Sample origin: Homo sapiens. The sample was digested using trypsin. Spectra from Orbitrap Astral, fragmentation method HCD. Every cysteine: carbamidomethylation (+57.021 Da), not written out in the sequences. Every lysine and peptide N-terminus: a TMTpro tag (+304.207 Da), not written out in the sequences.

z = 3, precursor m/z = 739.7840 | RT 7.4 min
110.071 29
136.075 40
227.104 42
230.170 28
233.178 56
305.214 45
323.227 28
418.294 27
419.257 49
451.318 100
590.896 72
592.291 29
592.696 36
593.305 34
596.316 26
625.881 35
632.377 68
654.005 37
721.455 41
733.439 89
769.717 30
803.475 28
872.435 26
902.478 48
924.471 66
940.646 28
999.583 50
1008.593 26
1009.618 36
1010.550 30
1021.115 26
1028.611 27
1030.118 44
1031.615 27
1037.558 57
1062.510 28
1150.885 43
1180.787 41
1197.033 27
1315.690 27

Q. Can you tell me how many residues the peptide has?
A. Peptide length = 11 residues.

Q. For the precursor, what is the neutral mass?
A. The calculation (m/z − 1.00728) × 3 returns 2216.330 Da.

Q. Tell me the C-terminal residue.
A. Lysine [K].

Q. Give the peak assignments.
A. y1 +K at 451.318, y5 at 1180.787, y5^2+ at 590.896, b1 +N at 419.257, b5 at 924.471, b6 +I at 1037.558, imm. Y at 136.075, whole tag at 305.214

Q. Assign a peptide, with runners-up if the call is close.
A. NVNYEIPSLKK [firm, 99%]

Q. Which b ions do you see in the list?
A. b1, b5 and b6.

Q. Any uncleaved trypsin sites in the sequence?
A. 1, namely after K10.

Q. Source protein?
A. CDK5 regulatory subunit-associated protein 3 (CDK5RAP3, Q96JB5), residues 121 to 131.

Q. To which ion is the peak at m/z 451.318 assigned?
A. m/z 451.318 is y1: the last residue (K), charge 1+.